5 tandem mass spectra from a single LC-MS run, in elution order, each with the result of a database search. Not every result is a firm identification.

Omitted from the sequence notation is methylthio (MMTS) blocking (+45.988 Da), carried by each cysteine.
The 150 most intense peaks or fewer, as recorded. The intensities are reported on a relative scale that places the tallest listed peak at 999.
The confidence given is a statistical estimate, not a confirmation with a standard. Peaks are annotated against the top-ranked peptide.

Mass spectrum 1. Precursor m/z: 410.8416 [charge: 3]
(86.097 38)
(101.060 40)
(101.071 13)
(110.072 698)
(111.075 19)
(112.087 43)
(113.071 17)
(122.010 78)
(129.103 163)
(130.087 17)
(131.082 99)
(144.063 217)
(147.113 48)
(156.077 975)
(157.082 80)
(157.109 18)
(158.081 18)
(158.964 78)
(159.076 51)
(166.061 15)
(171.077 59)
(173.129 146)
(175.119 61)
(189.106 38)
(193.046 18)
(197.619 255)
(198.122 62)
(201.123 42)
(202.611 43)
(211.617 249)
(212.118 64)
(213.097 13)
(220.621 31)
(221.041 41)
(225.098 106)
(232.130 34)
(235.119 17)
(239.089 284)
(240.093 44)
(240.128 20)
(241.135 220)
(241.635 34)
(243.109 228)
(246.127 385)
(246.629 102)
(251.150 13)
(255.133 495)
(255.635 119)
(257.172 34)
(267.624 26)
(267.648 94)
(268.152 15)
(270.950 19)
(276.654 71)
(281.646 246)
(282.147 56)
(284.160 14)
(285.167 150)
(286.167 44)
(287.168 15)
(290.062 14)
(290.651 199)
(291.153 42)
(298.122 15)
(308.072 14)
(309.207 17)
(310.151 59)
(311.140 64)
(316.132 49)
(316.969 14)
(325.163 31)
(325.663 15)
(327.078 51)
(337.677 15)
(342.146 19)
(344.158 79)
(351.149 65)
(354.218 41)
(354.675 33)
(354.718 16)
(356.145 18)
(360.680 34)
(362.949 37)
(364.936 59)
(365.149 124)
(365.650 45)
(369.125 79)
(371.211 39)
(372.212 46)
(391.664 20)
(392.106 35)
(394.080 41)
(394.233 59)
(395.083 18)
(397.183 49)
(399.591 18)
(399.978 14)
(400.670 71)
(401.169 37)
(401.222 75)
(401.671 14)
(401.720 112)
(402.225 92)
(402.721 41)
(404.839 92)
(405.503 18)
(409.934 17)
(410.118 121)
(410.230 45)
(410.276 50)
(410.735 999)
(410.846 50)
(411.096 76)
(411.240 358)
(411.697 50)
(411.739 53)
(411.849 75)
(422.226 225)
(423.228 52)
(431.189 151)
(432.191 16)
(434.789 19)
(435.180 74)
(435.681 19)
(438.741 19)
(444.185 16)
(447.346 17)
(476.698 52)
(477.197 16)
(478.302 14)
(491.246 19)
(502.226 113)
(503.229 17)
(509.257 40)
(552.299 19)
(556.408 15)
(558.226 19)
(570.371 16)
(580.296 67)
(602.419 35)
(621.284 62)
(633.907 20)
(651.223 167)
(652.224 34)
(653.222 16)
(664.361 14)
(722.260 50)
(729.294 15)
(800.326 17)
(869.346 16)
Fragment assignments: y1 (156.077) | y2 (243.109) | y3 (344.158) | y4 (431.189) | y5 (502.226) | y6 (651.223) | y7 (722.260) | b2 (285.167) | b3 (422.226) | b3 2+ (211.617) | b4 (509.257) | b4 2+ (255.133) | b5 (580.296) | b5 2+ (290.651) | b6 (729.294) | b6 2+ (365.149) | b7 (800.326) | b7 2+ (400.670) | b8 2+ (444.185) | y2-H2O (225.098) | b3-H2O 2+ (202.611) | b4-H2O (491.246) | b4-H2O 2+ (246.127) | b5-H2O 2+ (281.646) | b6-H2O 2+ (356.145) | b7-H2O 2+ (391.664) | b8-H2O (869.346) | b8-H2O 2+ (435.180) | a2 (257.172) | a3 (394.233) | a5 (552.299) | precursor-H2O 3+ (404.839) | int. SA-CO (131.082) | int. SA (159.076) | int. AC-CO (193.046) | int. AC (221.041) | int. SAC-H2O (290.062) | int. SAC (308.072) | immonium Q (101.071) | immonium H (110.072) | immonium R-NH3 (112.087) | immonium H isotope (111.075) | y1 isotope (157.082) | b3 2+ isotope (212.118) | b4-H2O 2+ isotope (246.629) | b4 2+ isotope (255.635) | b5-H2O 2+ isotope (282.147) | b2 isotope (286.167) | b2 2nd isotope (287.168) | b5 2+ isotope (291.153) | b6 2+ isotope (365.650) | b7 2+ isotope (401.169) | b7 2+ 2nd isotope (401.671) | b3 isotope (423.228) | y4 isotope (432.191) | b8-H2O 2+ isotope (435.681) | y5 isotope (503.229) | y6 isotope (652.224) | y6 2nd isotope (653.222)
Match: RQHSACASTSH
Probability: 99%

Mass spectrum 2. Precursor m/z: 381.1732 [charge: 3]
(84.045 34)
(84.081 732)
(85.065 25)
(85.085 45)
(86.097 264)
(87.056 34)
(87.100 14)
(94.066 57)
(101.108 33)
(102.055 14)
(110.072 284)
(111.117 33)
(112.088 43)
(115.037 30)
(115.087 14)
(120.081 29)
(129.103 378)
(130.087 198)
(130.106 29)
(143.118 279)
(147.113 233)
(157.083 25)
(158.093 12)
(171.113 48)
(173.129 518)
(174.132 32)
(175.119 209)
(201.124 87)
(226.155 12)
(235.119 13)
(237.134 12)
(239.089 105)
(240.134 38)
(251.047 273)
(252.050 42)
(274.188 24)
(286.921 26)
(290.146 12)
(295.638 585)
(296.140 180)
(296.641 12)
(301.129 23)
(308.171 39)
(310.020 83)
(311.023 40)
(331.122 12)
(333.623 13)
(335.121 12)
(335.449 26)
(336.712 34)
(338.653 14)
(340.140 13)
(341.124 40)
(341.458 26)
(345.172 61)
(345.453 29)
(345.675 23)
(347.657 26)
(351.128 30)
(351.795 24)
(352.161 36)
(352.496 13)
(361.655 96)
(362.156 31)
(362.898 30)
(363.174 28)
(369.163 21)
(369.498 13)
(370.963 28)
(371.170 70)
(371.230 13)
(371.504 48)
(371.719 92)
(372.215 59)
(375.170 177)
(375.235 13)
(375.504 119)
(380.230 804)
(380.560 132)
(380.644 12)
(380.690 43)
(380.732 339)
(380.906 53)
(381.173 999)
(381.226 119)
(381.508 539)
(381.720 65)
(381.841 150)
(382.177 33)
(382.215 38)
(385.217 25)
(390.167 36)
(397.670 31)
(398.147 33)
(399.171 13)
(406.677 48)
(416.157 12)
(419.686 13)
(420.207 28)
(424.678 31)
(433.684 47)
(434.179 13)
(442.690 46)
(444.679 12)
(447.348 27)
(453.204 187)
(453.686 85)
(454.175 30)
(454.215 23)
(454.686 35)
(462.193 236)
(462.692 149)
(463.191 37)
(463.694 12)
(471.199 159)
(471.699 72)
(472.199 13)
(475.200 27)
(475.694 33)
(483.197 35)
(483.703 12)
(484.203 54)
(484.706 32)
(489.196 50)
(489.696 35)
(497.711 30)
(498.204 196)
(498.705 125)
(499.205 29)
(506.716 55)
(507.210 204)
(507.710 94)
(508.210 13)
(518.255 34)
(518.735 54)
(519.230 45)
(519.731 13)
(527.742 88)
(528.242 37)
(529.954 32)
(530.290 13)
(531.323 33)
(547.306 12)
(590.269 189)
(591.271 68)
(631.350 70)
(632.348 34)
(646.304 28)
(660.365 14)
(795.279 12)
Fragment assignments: y1 (147.113) | y4 (420.207) | y6 (646.304) | y8 2+ (471.199) | y9 2+ (527.742) | y9 3+ (352.161) | b2 (201.124) | b6 2+ (361.655) | b7 2+ (390.167) | b8 2+ (433.684) | b9 2+ (498.204) | y1-H2O (129.103) | y1-NH3 (130.087) | y8-H2O 2+ (462.193) | y9-H2O 2+ (518.735) | y9-NH3 2+ (519.230) | b8-H2O 2+ (424.678) | b9-H2O 2+ (489.196) | a2 (173.129) | precursor-H2O 3+ (375.170) | precursor 3+ (381.173) | immonium E-H2O (84.045) | immonium K-NH3 (84.081) | immonium L/I (86.097) | immonium K (101.108) | immonium E (102.055) | immonium K-NH3 isotope (85.085) | immonium L/I isotope (87.100) | y1-H2O isotope (130.106) | a2 isotope (174.132) | y9 3+ isotope (352.496) | b6 2+ isotope (362.156) | precursor-H2O 3+ isotope (375.504) | precursor 3+ isotope (381.508) | precursor 3+ 2nd isotope (381.841) | precursor 3+ 3rd isotope (382.177) | y8-H2O 2+ isotope (462.692) | y8-H2O 2+ 2nd isotope (463.191) | y8-H2O 2+ 3rd isotope (463.694) | y8 2+ isotope (471.699) | y8 2+ 2nd isotope (472.199) | b9-H2O 2+ isotope (489.696) | b9 2+ isotope (498.705) | b9 2+ 2nd isotope (499.205) | y9-NH3 2+ isotope (519.731) | y9 2+ isotope (528.242)
Match: SLEKPEGSEK plus a calcium ion in place of two protons (+37.947 Da), site not determined
Probability: 90%

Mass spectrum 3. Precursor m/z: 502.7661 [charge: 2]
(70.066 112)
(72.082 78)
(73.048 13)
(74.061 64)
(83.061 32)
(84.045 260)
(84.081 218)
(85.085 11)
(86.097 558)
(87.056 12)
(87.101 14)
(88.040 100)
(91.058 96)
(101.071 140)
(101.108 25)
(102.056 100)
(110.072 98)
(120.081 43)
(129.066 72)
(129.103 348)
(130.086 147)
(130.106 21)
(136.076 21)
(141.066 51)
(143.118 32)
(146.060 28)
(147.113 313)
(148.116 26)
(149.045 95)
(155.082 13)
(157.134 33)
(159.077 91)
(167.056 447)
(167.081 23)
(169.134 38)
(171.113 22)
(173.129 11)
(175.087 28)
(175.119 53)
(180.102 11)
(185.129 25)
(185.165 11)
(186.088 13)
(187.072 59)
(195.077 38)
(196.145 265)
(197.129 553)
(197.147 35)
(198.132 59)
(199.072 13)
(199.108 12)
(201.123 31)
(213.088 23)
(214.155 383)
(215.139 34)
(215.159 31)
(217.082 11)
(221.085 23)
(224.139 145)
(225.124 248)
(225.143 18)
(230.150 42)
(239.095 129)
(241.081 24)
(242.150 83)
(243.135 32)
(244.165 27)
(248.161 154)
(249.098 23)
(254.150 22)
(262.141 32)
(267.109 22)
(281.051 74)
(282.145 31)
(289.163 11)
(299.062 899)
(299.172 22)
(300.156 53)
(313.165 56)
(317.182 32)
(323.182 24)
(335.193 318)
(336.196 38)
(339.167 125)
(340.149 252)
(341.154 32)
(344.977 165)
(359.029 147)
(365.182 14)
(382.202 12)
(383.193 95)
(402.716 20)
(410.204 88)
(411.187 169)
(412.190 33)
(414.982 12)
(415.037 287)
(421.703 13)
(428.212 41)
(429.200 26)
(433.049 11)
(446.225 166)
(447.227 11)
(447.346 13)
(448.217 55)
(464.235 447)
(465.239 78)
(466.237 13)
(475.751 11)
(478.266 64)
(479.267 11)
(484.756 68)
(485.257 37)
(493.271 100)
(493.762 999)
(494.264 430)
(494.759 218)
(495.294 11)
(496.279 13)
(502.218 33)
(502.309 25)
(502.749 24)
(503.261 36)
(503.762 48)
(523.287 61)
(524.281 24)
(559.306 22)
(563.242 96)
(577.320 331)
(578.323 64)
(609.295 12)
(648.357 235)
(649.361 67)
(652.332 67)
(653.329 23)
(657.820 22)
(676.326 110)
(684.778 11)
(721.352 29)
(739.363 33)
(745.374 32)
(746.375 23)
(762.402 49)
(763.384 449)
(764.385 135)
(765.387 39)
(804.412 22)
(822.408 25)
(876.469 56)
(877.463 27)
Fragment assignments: y1 (147.113) | y2 (248.161) | y3 (335.193) | y4 (464.235) | y5 (577.320) | y5 2+ (289.163) | y6 (648.357) | y7 (763.384) | y8 (876.469) | b2 (242.150) | b4 (428.212) | y1-H2O (129.103) | y1-NH3 (130.086) | y2-H2O (230.150) | y3-H2O (317.182) | y4-H2O (446.225) | y5-H2O (559.306) | y7-H2O (745.374) | b2-H2O (224.139) | b2-NH3 (225.124) | b3-H2O (339.167) | b3-NH3 (340.149) | b4-H2O (410.204) | b4-NH3 (411.187) | b5-H2O (523.287) | b6-H2O (652.332) | b7-H2O (739.363) | a1 (101.071) | a2 (214.155) | precursor-H2O 2+ (493.762) | int. AI-CO (157.134) | int. N(+0.98)A-CO (159.077) | int. AI (185.129) | int. N(+0.98)A (187.072) | int. ES-H2O (199.072) | int. IE-CO (215.139) | int. ES (217.082) | int. IE (243.135) | int. LN(+0.98)A (300.156) | int. N(+0.98)AIE (429.200) | immonium T (74.061) | immonium E-H2O (84.045) | immonium K-NH3 (84.081) | immonium L/I (86.097) | immonium K (101.108) | immonium E (102.056) | immonium K-NH3 isotope (85.085) | immonium L/I isotope (87.101) | y1-H2O isotope (130.106) | y1 isotope (148.116) | a2 isotope (215.159) | b2-H2O isotope (225.143) | y3 isotope (336.196) | b3-NH3 isotope (341.154) | b4-NH3 isotope (412.190) | y4-H2O isotope (447.227) | y4 isotope (465.239) | precursor-H2O 2+ isotope (494.264) | y5 isotope (578.323) | y6 isotope (649.361) | y7-H2O isotope (746.375) | y7 isotope (764.385) | y7 2nd isotope (765.387)
Match: QLN(+0.98)AIESTK
Probability: 99%

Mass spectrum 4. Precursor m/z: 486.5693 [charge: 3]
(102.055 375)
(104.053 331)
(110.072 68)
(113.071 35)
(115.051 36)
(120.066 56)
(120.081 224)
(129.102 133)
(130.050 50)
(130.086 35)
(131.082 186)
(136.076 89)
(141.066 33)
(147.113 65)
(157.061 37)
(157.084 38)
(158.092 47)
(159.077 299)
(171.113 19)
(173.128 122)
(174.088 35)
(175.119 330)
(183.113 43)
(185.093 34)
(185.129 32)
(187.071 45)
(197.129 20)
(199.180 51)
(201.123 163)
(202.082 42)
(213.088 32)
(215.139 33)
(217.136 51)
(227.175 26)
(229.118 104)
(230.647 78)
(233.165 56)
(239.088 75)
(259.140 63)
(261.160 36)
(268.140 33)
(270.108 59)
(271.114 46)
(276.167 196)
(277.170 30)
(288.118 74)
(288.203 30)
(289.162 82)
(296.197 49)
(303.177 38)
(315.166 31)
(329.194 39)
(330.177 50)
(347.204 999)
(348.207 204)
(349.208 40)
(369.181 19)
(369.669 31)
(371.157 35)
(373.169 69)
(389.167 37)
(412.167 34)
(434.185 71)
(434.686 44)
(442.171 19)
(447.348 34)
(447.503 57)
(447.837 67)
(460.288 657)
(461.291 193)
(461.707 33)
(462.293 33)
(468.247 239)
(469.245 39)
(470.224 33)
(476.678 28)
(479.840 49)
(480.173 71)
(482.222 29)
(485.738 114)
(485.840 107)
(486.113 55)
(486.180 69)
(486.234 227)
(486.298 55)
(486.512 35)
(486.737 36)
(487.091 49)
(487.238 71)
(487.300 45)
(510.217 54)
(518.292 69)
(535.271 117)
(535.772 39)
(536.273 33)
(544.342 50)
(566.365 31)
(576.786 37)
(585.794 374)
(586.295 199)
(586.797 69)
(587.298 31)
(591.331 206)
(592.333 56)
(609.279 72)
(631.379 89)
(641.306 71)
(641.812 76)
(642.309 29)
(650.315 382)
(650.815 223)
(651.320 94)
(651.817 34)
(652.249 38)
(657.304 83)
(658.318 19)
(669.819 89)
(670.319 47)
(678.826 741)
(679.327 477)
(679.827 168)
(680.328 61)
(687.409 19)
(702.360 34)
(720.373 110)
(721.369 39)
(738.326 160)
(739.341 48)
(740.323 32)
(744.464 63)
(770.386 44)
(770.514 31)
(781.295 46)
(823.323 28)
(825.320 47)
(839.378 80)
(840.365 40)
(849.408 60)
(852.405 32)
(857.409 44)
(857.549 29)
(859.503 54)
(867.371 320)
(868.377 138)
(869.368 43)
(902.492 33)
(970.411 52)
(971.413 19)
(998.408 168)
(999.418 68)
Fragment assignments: nothing assigned
Match: unknown

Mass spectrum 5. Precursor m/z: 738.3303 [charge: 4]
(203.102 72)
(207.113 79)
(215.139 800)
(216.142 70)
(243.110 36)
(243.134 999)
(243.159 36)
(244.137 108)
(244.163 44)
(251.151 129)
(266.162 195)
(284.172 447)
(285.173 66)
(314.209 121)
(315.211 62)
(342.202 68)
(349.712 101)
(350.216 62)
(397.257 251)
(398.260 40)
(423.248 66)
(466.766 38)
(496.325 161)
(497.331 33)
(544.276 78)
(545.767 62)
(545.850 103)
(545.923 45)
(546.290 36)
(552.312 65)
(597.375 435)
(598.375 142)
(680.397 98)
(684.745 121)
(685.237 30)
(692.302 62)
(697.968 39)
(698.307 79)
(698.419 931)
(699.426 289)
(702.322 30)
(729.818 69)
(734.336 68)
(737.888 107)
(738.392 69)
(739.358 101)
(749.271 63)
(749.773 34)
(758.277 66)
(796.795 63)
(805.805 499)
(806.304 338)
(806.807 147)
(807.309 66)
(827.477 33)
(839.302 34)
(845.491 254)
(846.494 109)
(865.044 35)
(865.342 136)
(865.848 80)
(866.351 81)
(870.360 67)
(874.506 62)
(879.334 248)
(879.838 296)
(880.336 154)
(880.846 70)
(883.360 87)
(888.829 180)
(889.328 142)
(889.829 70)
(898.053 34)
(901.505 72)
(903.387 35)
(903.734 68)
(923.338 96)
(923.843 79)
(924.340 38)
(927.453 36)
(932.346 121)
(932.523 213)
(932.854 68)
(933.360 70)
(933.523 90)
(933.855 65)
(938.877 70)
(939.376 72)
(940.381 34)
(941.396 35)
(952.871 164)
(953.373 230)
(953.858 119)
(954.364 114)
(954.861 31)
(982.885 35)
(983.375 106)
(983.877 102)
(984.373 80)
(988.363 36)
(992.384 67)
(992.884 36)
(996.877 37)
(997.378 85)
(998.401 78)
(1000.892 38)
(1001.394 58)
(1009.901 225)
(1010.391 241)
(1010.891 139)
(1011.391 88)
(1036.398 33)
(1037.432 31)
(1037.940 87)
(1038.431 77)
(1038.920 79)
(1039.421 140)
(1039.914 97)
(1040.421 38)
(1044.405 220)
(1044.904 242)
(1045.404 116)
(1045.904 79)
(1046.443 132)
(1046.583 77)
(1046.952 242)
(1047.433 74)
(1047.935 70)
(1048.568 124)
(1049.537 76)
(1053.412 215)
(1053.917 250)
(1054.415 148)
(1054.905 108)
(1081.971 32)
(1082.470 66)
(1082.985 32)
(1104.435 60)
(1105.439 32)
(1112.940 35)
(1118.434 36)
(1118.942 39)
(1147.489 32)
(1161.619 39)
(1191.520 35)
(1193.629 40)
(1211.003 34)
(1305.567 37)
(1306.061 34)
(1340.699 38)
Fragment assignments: y2 (284.172) | y3 (397.257) | y4 (496.325) | y5 (597.375) | y6 (698.419) | y6 2+ (349.712) | y7 (845.491) | y7 2+ (423.248) | y8 (932.523) | y8 2+ (466.766) | y9 (1046.583) | y10 (1193.629) | y11 (1340.699) | y17 2+ (1046.443) | y17 3+ (697.968) | y18 2+ (1081.971) | y20 2+ (1211.003) | y22 3+ (870.360) | y23 3+ (903.387) | b2 (243.134) | b3 (342.202) | y2-H2O (266.162) | y6-H2O (680.397) | y7-H2O (827.477) | y17-H2O 2+ (1037.432) | y17-NH3 2+ (1037.940) | a2 (215.139) | a3 (314.209) | int. TT (203.102) | int. LH (251.151) | int. VLH (350.216) | a2 isotope (216.142) | b2 isotope (244.137) | y2 isotope (285.173) | y3 isotope (398.260) | y4 isotope (497.331) | y5 isotope (598.375) | y17 3+ isotope (698.307) | y6 isotope (699.426) | y7 isotope (846.494) | y8 isotope (933.523) | y17 2+ isotope (1046.952) | y18 2+ isotope (1082.470)
Match: IEVSTEEAPEEENDFFNSFTTVLHK with a potassium ion in place of a proton (+37.956 Da) (unlocalised)
Probability: 90%

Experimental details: Material from Homo sapiens was analysed. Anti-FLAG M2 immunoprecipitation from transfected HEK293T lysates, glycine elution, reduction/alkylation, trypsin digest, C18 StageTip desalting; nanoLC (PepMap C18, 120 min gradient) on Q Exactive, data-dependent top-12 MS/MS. The sample: strain: HEK293T; material: cells (anti-FLAG immunoprecipitate); time: 48 h after transfection. The proteins had been digested by trypsin. The spectra come from Q Exactive, and fragmentation was by HCD.